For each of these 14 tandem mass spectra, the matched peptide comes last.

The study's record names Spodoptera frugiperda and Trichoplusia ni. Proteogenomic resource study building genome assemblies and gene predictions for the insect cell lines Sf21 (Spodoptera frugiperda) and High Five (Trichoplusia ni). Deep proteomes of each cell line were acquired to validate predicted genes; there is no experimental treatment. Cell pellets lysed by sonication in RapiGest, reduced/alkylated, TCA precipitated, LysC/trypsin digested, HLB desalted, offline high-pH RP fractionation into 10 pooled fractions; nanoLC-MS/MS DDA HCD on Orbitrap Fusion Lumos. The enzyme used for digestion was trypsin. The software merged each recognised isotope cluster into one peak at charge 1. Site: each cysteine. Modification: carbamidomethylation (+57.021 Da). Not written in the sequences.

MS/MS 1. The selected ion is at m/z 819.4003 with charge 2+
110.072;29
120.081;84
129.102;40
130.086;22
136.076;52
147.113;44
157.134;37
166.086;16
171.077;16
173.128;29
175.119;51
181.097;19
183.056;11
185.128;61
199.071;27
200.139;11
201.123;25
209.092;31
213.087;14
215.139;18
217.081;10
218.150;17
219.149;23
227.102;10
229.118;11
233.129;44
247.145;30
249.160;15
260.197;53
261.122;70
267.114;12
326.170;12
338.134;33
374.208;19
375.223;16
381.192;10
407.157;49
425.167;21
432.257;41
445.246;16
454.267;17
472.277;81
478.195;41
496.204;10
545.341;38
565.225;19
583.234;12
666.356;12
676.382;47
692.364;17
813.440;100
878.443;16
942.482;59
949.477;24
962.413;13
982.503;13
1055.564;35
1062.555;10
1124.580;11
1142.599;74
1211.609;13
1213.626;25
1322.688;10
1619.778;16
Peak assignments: y1 = 175.119 | y4 = 432.257 | y5 = 545.341 | y6 = 676.382 | y7 = 813.440 | y8 = 942.482 | y9 = 1055.564 | y10 = 1142.599 | y11 = 1213.626 | b2 = 209.092 | b3 = 338.134 | b4 = 425.167 | b5 = 496.204 | b6 = 583.234 | b9 = 962.413 | y10-H2O = 1124.580 | b4-H2O = 407.157 | b5-H2O = 478.195 | b6-H2O = 565.225 | a2 = 181.097 | internal SL-CO = 173.128 | internal ES-H2O = 199.071 | internal SL = 201.123 | internal ES = 217.081 | internal PE = 227.102 | immonium H = 110.072
Peptide: (-17.03)-QPESASLEHMLGSLR [99%]

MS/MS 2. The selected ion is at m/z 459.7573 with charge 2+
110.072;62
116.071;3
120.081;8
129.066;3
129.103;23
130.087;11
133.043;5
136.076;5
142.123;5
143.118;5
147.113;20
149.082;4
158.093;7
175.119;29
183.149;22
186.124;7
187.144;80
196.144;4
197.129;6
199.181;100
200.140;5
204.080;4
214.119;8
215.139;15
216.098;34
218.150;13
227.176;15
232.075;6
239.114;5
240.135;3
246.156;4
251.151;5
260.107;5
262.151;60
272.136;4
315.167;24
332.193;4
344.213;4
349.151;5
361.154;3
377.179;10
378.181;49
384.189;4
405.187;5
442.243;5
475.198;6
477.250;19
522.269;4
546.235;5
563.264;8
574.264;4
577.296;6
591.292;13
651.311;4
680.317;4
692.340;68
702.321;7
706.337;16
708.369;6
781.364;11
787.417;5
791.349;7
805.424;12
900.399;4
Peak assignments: y1 = 147.113 | y2 = 218.150 | y3 = 378.181 | y4 = 477.250 | y5 = 591.292 | y6 = 692.340 | y7 = 805.424 | b2 = 227.176 | y1-H2O = 129.103 | y1-NH3 = 130.087 | y2-H2O = 200.140 | y3-NH3 = 361.154 | y5-NH3 = 574.264 | y7-H2O = 787.417 | a2 = 199.181 | internal TNV = 315.167 | internal TNVC = 475.198 | immonium C(cam) = 133.043
Peptide: IITNVCAK [99%]

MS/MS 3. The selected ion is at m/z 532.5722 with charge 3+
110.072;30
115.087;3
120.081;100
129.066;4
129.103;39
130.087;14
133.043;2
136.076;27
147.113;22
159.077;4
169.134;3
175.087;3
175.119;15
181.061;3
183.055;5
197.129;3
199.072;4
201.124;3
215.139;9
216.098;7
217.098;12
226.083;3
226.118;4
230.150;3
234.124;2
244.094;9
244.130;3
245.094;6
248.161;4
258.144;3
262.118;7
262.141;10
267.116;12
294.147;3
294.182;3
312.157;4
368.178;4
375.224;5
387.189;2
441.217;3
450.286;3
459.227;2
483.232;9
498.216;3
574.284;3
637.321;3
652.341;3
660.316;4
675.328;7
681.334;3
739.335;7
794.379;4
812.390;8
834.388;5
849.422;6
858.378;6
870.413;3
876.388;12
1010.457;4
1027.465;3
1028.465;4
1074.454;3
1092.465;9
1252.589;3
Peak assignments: y1 = 147.113 | y2 = 248.161 | y6 = 739.335 | y7 = 876.388 | y9 = 1092.465 | b2 = 262.118 | y1-H2O = 129.103 | y1-NH3 = 130.087 | y2-H2O = 230.150 | y5-CH4SO = 574.284 | y6-CH4SO = 675.328 | y7-CH4SO = 812.390 | y7-H2O = 858.378 | y9-CH4SO = 1028.465 | y9-H2O = 1074.454 | b2-NH3 = 245.094 | a2 = 234.124 | internal IS = 201.124 | internal TN = 216.098 | internal NE-H2O = 226.083 | internal NE = 244.094 | immonium H = 110.072 | immonium F = 120.081
Peptide: FNEISEHTNEM(+15.99)TK [99%]

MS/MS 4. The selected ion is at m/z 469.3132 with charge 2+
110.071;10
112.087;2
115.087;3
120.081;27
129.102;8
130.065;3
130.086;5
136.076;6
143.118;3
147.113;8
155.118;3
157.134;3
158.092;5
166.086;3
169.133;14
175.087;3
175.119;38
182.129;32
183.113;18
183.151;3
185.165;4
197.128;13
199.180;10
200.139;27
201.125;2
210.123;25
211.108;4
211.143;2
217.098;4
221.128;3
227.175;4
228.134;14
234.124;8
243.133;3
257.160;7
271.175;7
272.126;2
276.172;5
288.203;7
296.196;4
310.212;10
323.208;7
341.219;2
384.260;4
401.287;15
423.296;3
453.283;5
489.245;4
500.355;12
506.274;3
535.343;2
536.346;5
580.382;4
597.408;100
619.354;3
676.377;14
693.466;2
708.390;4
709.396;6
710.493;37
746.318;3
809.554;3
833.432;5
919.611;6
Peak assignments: y1 = 175.119 | y2 = 288.203 | y3 = 401.287 | y4 = 500.355 | y5 = 597.408 | y6 = 710.493 | y7 = 809.554 | b2 = 228.134 | b3 = 341.219 | y1-NH3 = 158.092 | y2-NH3 = 271.175 | y3-NH3 = 384.260 | y5-NH3 = 580.382 | y6-NH3 = 693.466 | b2-H2O = 210.123 | b2-NH3 = 211.108 | b3-H2O = 323.208 | a2 = 200.139 | internal PV-CO = 169.133 | internal LP-CO = 183.151 | internal PV = 197.128 | internal LL-CO = 199.180 | internal LP = 211.143 | internal LL = 227.175 | internal VLP = 310.212 | internal LPVL = 423.296 | immonium R-NH3 = 112.087
Peptide: QVLPVLLR [99%]

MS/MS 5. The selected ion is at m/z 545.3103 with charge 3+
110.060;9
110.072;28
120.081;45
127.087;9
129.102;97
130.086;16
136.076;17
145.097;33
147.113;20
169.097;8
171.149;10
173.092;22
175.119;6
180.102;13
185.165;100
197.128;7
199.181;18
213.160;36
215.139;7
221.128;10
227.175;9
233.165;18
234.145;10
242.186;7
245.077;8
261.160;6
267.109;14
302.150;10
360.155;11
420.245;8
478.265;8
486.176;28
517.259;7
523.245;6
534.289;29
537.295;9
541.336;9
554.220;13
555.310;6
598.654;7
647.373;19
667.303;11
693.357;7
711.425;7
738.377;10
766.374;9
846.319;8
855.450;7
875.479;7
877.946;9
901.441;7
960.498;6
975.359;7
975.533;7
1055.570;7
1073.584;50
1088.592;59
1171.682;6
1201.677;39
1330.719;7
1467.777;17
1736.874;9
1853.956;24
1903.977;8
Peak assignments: y1 = 147.113 | y4 = 420.245 | y5 = 534.289 | y6 = 647.373 | y8 = 875.479 | y10 = 1073.584 | y10++ = 537.295 | y11 = 1201.677 | b2 = 173.092 | y1-H2O = 129.102 | y1-NH3 = 130.086 | y5-NH3 = 517.259 | y10-H2O = 1055.570 | b3-H2O = 302.150 | a2 = 145.097 | immonium F = 120.081
Peptide: ATFIKPTDLLNSSVK [99%]

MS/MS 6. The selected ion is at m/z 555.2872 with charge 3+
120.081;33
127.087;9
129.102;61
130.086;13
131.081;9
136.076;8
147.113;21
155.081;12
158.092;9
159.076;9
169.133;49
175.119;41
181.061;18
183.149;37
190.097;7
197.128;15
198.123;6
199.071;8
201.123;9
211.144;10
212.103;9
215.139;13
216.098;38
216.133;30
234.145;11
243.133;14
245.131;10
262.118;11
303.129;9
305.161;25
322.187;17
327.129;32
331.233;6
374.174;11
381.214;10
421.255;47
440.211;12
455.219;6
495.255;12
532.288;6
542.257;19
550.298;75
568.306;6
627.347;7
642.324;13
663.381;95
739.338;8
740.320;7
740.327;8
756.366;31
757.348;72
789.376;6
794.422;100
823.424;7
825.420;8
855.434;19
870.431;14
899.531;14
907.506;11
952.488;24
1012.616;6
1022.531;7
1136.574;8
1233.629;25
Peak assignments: y1 = 175.119 | y2 = 322.187 | y3 = 421.255 | y4 = 550.298 | y5 = 663.381 | y6 = 794.422 | y7 = 907.506 | y8 = 1022.531 | y9 = 1136.574 | y10 = 1233.629 | b2 = 216.098 | b3 = 303.129 | b6 = 642.324 | b7 = 757.348 | b8 = 870.431 | y1-NH3 = 158.092 | y2-NH3 = 305.161 | y4-H2O = 532.288 | b2-NH3 = 199.071 | b7-H2O = 739.338 | b7-NH3 = 740.320 | internal SK-H2O = 198.123 | internal PN = 212.103 | internal LE-CO = 215.139 | internal SK = 216.133 | internal LE = 243.133 | internal IM = 245.131 | internal PND = 327.129 | internal MLE = 374.174 | internal PNDI = 440.211 | immonium F = 120.081
Peptide: SQSKPNDIMLEVFR [99%]

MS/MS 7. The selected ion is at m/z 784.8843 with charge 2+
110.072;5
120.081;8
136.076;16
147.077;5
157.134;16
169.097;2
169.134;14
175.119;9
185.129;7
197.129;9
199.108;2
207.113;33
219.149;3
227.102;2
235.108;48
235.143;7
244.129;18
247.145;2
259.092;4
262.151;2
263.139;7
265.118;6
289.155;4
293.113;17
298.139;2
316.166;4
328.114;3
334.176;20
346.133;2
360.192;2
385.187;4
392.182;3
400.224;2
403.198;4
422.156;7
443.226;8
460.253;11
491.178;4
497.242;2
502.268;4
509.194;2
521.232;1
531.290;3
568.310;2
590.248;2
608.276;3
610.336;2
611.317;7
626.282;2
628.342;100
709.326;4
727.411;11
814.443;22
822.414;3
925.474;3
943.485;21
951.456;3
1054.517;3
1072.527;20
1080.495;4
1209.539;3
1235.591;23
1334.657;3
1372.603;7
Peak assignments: y1 = 175.119 | y2 = 262.151 | y4 = 460.253 | y5 = 531.290 | y6 = 628.342 | y7 = 727.411 | y8 = 814.443 | y9 = 943.485 | y10 = 1072.527 | y11 = 1235.591 | y12 = 1334.657 | b2 = 235.108 | b3 = 334.176 | b4 = 497.242 | b5 = 626.282 | y4-NH3 = 443.226 | y6-H2O = 610.336 | y6-NH3 = 611.317 | y9-H2O = 925.474 | y10-H2O = 1054.517 | b3-H2O = 316.166 | b5-H2O = 608.276 | a2 = 207.113 | internal PA = 169.097 | internal VP-CO = 169.134 | internal VP = 197.129 | internal PT = 199.108 | internal FV-CO = 219.149 | internal VY-CO = 235.143 | internal FV = 247.145 | internal EE = 259.092 | internal VY = 263.139 | internal YE-CO = 265.118 | internal YE = 293.113 | internal VYE = 392.182 | internal YEE = 422.156 | immonium F = 120.081 | immonium Y = 136.076
Peptide: SFVYEESVPAPTSR [99%]

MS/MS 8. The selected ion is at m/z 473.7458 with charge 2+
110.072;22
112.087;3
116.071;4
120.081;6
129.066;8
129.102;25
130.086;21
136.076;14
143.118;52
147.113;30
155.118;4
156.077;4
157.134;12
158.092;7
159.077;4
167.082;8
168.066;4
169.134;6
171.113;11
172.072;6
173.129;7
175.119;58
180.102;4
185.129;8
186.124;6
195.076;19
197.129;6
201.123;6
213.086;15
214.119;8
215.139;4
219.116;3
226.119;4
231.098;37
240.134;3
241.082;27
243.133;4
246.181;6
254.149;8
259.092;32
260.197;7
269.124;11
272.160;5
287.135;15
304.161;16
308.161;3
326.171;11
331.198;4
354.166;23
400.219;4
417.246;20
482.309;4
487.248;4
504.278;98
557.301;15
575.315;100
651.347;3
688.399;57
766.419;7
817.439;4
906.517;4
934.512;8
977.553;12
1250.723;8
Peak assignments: y1 = 175.119 | y2 = 304.161 | y3 = 417.246 | y4 = 504.278 | y5 = 575.315 | y6 = 688.399 | y7 = 817.439 | b2 = 259.092 | y1-NH3 = 158.092 | y2-NH3 = 287.135 | y3-NH3 = 400.219 | y4-NH3 = 487.248 | y5-H2O = 557.301 | b2-H2O = 241.082 | b3-H2O = 354.166 | a2 = 231.098 | internal LA-CO = 157.134 | internal AS = 159.077 | internal SI-CO = 173.129 | internal LA = 185.129 | internal SI = 201.123 | internal EL-CO = 215.139 | internal EL = 243.133 | internal LAS-H2O = 254.149 | internal LAS = 272.160 | immonium R-NH3 = 112.087
Peptide: EELASIER [99%]

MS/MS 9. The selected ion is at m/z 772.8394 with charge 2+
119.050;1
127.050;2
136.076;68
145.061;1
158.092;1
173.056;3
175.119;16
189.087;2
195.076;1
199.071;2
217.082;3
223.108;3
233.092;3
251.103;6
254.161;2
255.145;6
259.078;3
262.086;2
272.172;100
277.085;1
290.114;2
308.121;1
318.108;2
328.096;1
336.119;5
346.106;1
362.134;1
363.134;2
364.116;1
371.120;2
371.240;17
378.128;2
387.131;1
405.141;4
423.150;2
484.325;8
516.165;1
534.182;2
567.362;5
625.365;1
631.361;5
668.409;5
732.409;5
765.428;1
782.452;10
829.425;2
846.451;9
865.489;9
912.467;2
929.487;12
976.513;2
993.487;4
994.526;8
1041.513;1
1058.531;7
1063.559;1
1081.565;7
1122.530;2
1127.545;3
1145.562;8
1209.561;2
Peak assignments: y1 = 175.119 | y2 = 272.172 | y3 = 371.240 | y4 = 484.325 | y5 = 631.361 | y6 = 732.409 | y7 = 846.451 | y8 = 993.487 | y9 = 1122.530 | y10 = 1209.561 | b2 = 173.056 | b3 = 336.119 | b4 = 423.150 | y1-NH3 = 158.092 | y2-H2O = 254.161 | y2-NH3 = 255.145 | y5-CH4SO = 567.362 | y6-CH4SO = 668.409 | y7-CH4SO = 782.452 | y7-NH3 = 829.425 | y8-CH4SO = 929.487 | y9-CH4SO = 1058.531 | y10-CH4SO = 1145.562 | b3-H2O = 318.108 | b4-H2O = 405.141 | b5-H2O = 534.182 | a2 = 145.061 | a3 = 308.121 | internal SE-CO = 189.087 | internal SE-H2O = 199.071 | internal SE = 217.082 | internal YS-CO = 223.108 | internal YS-H2O = 233.092 | internal YS = 251.103 | internal M(+15.99)N = 262.086 | internal EM(+15.99) = 277.085 | internal SEM(+15.99)-H2O = 346.106 | internal M(+15.99)NT = 363.134 | internal SEM(+15.99) = 364.116 | immonium Y = 136.076
Peptide: GDYSEM(+15.99)NTM(+15.99)LVPR [99%]

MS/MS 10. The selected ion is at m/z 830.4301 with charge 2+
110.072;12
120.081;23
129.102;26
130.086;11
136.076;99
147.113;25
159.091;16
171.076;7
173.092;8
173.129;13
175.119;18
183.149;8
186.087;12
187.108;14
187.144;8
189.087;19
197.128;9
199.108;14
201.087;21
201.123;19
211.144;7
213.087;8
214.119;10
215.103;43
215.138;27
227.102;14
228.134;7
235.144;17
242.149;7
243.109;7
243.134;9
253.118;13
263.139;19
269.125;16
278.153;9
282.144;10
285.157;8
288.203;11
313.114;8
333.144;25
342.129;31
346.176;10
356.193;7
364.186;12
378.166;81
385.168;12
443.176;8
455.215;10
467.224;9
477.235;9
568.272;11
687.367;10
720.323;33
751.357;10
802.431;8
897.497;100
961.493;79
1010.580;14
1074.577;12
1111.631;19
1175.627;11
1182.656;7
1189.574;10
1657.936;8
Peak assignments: y1 = 175.119 | y6 = 751.357 | y8 = 961.493 | y9 = 1074.577 | y10 = 1175.627 | b2 = 201.087 | y8-CH4SO = 897.497 | y9-CH4SO = 1010.580 | y10-CH4SO = 1111.631 | b3-H2O = 282.144 | b5-H2O = 467.224 | b6-H2O = 568.272 | a2 = 173.092
Peptide: EAVNATLPIGLVM(+15.99)CR [90%]

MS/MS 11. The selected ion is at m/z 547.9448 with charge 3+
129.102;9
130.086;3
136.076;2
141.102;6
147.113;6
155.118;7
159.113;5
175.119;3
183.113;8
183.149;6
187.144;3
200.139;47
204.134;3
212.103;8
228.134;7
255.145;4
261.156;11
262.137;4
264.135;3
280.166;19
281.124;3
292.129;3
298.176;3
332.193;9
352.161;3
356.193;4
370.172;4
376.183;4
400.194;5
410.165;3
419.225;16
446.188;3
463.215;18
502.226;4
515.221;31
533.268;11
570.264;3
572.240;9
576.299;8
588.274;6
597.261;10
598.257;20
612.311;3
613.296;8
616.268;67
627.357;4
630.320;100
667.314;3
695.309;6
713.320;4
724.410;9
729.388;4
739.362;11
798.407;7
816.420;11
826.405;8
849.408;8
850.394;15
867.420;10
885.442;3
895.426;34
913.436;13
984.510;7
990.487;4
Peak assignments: y1 = 147.113 | y2 = 204.134 | y3 = 261.156 | y4 = 332.193 | y5 = 419.225 | y6 = 533.268 | y7 = 630.320 | y8 = 729.388 | y9 = 816.420 | b3 = 400.194 | b4 = 515.221 | b5 = 616.268 | b6 = 713.320 | b7 = 826.405 | b8 = 913.436 | y1-H2O = 129.102 | y1-NH3 = 130.086 | y7-NH3 = 613.296 | y8-H2O++ = 356.193 | y9-H2O = 798.407 | b5-H2O = 598.257 | b6-H2O = 695.309 | b8-H2O = 895.426 | b15-H2O++ = 739.362 | a5 = 588.274 | a8 = 885.442 | internal PN = 212.103 | internal PLS-H2O = 280.166 | internal PLS = 298.176 | internal PNSA = 370.172
Peptide: RQDDTPLSVPNSAGGK [99%]

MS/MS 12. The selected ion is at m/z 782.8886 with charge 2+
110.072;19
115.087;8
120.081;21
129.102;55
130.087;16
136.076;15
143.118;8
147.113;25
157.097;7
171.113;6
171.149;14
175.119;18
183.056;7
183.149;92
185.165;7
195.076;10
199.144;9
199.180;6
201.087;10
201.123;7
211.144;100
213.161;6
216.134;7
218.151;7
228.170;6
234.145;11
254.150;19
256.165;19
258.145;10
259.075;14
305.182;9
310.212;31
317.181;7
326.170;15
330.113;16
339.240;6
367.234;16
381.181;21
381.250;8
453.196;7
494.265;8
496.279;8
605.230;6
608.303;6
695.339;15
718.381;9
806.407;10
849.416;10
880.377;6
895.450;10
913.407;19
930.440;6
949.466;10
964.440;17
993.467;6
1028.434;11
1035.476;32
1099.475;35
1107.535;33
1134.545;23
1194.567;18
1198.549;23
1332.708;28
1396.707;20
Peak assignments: y1 = 147.113 | y2 = 234.145 | y3 = 381.181 | y4 = 494.265 | y5 = 608.303 | y6 = 695.339 | y8 = 913.407 | y9 = 1028.434 | y10 = 1099.475 | y11 = 1198.549 | b2 = 157.097 | b3 = 254.150 | b4 = 367.234 | y1-NH3 = 130.087 | y2-H2O = 216.134 | y3-CH4SO = 317.181 | y8-CH4SO = 849.416 | y9-CH4SO = 964.440 | y10-CH4SO = 1035.476 | y11-CH4SO = 1134.545 | a2 = 129.102 | a4 = 339.240 | internal VPL = 310.212 | internal PLVA = 381.250 | internal PLVAD = 496.279
Peptide: GVPLVADMSSNIM(+15.99)SK [99%]

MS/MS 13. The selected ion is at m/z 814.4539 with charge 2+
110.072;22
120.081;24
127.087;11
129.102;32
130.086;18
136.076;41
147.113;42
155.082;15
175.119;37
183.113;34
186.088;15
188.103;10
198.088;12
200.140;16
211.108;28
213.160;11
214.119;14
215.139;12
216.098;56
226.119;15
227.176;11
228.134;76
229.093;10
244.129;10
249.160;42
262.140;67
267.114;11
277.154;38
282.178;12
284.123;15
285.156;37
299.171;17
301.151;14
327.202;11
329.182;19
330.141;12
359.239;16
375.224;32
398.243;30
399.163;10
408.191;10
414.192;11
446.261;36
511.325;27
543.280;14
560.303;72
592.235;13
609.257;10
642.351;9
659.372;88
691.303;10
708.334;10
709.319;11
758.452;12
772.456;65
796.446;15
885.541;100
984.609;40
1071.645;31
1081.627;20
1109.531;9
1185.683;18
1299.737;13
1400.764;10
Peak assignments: y1 = 147.113 | y2 = 262.140 | y3 = 375.224 | y4 = 446.261 | y5 = 560.303 | y6 = 659.372 | y7 = 772.456 | y8 = 885.541 | y9 = 984.609 | y10 = 1071.645 | y11 = 1185.683 | y12 = 1299.737 | y13 = 1400.764 | b2 = 228.134 | b3 = 329.182 | y1-H2O = 129.102 | y1-NH3 = 130.086 | y2-H2O = 244.129 | y5-NH3 = 543.280 | y6-NH3 = 642.351 | b2-NH3 = 211.108 | a2 = 200.140 | internal NA = 186.088 | internal NT-CO = 188.103 | internal NT-H2O = 198.088 | internal VL = 213.160 | internal VN = 214.119 | internal NT = 216.098 | internal LI = 227.176 | internal NN = 229.093 | internal VNA = 285.156 | internal NAI = 299.171 | internal NSV = 301.151 | internal IVN = 327.202 | internal NTN = 330.141 | internal IVNA = 398.243
Peptide: LNTNNSVLIVNAIDK [99%]

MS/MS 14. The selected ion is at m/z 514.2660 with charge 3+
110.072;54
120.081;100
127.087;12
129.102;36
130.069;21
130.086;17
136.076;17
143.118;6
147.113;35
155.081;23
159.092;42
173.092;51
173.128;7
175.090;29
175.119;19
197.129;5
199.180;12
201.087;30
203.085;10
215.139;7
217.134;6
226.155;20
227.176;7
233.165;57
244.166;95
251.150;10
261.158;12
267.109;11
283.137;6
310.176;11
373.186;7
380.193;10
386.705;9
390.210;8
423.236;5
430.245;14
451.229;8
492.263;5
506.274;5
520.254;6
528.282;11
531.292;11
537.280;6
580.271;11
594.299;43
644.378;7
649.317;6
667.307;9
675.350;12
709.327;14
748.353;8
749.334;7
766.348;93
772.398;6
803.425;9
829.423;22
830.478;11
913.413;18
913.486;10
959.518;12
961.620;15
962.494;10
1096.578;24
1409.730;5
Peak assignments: y1 = 147.113 | y2 = 244.166 | y3 = 430.245 | y4 = 531.292 | y5 = 644.378 | y7 = 830.478 | y8 = 959.518 | y9 = 1096.578 | y12 = 1409.730 | b2 = 203.085 | b11++ = 649.317 | y1-H2O = 129.102 | y1-NH3 = 130.086 | y2-H2O = 226.155 | a2 = 175.090 | internal ELH = 380.193 | internal AELH = 451.229 | immonium H = 110.072 | immonium W = 159.092
Peptide: MAELHESVITWPK [99%]